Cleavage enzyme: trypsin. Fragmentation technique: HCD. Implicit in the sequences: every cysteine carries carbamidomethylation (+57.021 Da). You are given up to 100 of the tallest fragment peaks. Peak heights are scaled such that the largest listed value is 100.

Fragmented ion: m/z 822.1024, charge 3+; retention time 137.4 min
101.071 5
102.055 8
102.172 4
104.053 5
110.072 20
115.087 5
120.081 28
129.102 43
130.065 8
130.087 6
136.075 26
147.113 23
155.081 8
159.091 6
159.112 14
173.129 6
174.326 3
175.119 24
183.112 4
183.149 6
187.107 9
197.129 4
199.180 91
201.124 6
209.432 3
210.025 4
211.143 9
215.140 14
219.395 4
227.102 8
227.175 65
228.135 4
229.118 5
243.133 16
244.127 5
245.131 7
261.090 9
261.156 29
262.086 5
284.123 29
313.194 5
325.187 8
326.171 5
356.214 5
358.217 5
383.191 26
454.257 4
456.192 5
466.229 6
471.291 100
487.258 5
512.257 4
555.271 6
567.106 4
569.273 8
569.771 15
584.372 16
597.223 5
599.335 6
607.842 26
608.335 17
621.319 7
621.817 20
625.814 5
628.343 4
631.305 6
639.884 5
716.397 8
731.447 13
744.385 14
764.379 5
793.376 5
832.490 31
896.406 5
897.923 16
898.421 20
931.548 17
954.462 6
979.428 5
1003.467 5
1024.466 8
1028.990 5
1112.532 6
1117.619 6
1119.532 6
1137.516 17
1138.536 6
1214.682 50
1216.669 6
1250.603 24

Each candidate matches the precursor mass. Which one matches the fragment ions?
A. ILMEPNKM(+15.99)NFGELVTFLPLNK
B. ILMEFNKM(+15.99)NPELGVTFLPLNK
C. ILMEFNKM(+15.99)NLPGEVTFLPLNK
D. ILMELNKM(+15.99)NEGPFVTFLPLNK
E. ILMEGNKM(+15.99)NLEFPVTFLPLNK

Chosen: C (ILMEFNKM(+15.99)NLPGEVTFLPLNK). Ion types: b and y; matched: 10 for A, 12 for B, 16 for C, 10 for D and 10 for E.

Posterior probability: 95%
Matched peaks: immonium E at 102.055, immonium M at 104.053, immonium F at 120.081, y(1)-H2O at 129.102, y(1)-NH3 at 130.087, y(1) at 147.113, int(PG) at 155.081, int(VT-CO) at 173.129, int(VT-H2O) at 183.112, int(LP-CO) at 183.149, a(2) at 199.180, int(VT) at 201.124, int(LP) at 211.143, b(2) at 227.175, int(NL) at 228.135, int(EV) at 229.118, y(2)-NH3 at 244.127, int(LM) at 245.131, int(ME) at 261.090, y(2) at 261.156, int(M(+15.99)N) at 262.086, int(PGE) at 284.123, int(NLP) at 325.187, b(3) at 358.217, int(PGEV) at 383.191, y(4)-NH3 at 454.257, y(4) at 471.291, b(4) at 487.258, b(8)^2+ at 512.257, b(9)^2+ at 569.273, y(5) at 584.372, y(11)-NH3^2+ at 599.335, y(11)^2+ at 607.842, b(10)^2+ at 625.814, int(PGEVTF) at 631.305, y(6) at 731.447, y(7) at 832.490, y(8) at 931.548, y(10) at 1117.619, b(9)-H2O at 1119.532, y(11) at 1214.682